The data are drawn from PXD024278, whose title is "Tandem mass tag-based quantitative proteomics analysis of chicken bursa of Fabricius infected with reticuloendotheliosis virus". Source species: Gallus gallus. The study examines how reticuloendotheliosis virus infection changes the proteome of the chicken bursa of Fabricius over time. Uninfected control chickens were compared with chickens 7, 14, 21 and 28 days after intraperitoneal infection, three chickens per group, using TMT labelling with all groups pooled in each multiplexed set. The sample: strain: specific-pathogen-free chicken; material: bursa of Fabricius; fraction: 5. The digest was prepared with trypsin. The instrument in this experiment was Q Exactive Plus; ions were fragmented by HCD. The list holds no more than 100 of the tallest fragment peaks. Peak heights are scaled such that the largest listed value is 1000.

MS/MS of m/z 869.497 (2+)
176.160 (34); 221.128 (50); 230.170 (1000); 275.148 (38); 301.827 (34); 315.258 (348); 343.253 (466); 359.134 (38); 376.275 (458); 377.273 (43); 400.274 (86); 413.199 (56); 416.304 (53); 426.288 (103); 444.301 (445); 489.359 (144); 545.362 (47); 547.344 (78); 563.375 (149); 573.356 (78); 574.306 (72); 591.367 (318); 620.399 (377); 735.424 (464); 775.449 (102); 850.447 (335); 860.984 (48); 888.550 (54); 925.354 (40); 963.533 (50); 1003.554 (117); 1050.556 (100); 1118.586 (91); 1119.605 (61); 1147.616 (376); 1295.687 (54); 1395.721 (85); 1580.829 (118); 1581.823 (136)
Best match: [TMT6plex]-ITFPSIN[Deamidated]DMIK[TMT6plex]
Probability: 99%
Chemical formula: C74[13C]8H134N14[15N]2O22S; Explained intensity: 87%; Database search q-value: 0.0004; From protein: Tyrosine-protein kinase (LYN, A0A8V0XKJ7); Residues: 234-244; Taxon: Gallus gallus; Residues the ladder does not order: none
Peak identities:
376.28  y1
489.36  y2
620.40  y3
735.42  y4
850.45  y5
963.53  y6
1050.56  y7
1147.62  y8
574.31  y8++
1395.72  y10
343.25  b1
444.30  b2
591.37  b3
775.45  b5
888.55  b6
1003.55  b7
1118.59  b8
426.29  b2-H2O
573.36  b3-H2O
315.26  a1
416.30  a2
563.38  a3
860.98  precursor-NH3++
413.20  PSIN[Deamidated] internal
230.17  cleaved tag